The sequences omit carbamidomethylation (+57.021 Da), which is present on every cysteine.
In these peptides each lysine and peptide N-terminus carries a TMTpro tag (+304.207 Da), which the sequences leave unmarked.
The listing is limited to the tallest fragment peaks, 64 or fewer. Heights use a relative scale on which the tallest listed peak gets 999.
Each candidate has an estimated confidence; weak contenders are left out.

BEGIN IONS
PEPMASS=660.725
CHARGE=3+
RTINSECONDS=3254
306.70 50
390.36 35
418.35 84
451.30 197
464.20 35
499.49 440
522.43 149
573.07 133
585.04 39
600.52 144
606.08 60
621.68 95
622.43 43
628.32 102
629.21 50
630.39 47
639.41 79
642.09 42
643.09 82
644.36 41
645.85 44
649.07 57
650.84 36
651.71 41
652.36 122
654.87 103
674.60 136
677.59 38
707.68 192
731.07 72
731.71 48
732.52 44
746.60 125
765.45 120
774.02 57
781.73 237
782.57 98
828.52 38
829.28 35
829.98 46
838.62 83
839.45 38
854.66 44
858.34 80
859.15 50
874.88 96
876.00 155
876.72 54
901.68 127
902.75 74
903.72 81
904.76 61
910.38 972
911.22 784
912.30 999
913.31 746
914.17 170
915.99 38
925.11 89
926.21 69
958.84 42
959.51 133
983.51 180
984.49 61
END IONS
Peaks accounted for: a1 at 390.36 | b1 at 418.35 | y1 at 451.30 | y3²⁺ at 499.49 | y5²⁺ at 600.52 | b3 at 652.36 | prec-H2O³⁺ at 654.87 | y7²⁺ at 746.60 | b8²⁺ at 765.45 | b6 at 983.51 | b6+i at 984.49
Hits:
1. LAYESDNKK	almost certain
Calculated mass: 1979.1509 Da
Bonds covered: 6 of 8
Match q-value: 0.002
Source protein: Tetratricopeptide repeat protein 19, mitochondrial (Ttc19, D4A6D7)

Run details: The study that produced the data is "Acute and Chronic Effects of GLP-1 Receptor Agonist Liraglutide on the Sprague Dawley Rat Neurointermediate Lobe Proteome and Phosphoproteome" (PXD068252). The sample material stems from Rattus norvegicus. The sample: material: neurointermediate lobe of pituitary; strain: Sprague Dawley; fraction: 10. Proteins were cut into peptides with trypsin. Data were collected with CID fragmentation on Orbitrap Fusion Lumos. Fragments were measured at unit resolution, so match them within 0.5 m/z.